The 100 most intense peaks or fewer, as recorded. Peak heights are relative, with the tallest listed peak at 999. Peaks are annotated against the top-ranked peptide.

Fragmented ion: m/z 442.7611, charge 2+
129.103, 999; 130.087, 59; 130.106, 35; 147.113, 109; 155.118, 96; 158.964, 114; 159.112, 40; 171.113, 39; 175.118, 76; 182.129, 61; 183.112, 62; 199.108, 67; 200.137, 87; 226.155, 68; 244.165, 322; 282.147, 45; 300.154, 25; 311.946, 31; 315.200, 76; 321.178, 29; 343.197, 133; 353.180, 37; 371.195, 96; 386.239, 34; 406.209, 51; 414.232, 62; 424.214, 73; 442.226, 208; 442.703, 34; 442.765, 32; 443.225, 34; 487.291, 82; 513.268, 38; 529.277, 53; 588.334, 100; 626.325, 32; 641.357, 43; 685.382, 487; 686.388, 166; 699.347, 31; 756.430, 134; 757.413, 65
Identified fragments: 147.113 y1 | 244.165 y2 | 315.200 y3 | 386.239 y4 | 487.291 y5 | 588.334 y6 | 685.382 y7 | 343.197 y7++ | 756.430 y8 | 200.137 b2 | 641.357 b7 | 321.178 b7++ | 129.103 y1-H2O | 130.087 y1-NH3 | 226.155 y2-H2O | 182.129 b2-H2O | 183.112 b2-NH3 | 442.765 parent++ | 171.113 internal PT-CO | 199.108 internal PT | 300.154 internal PTT | 442.226 internal PTTAA | 130.106 y1-H2O isotope | 686.388 y7 isotope
Likeliest peptide: KAPTTAAPK (99%)
PTMs: none
Chemical formula: C39H69N11O12
Monoisotopic mass: 883.5127 Da
Error: -5.7 ppm
Bonds covered: 8 of 8
Source protein: Nascent polypeptide associated complex subunit alpha (Naca, M0R9L0)
Position in protein: 1128-1136
Taxon: Rattus norvegicus
Order taken from the database: none

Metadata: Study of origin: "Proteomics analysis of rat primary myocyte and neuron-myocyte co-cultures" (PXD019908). Species sampled: Rattus norvegicus. Conditions of this sample: material: neonatal cardiomyocyte and sympathetic neuron co-culture cells; treatment: co-culture with sympathetic stellate neurons. Cleavage enzyme: trypsin. Measurements were performed with Q Exactive as the instrument.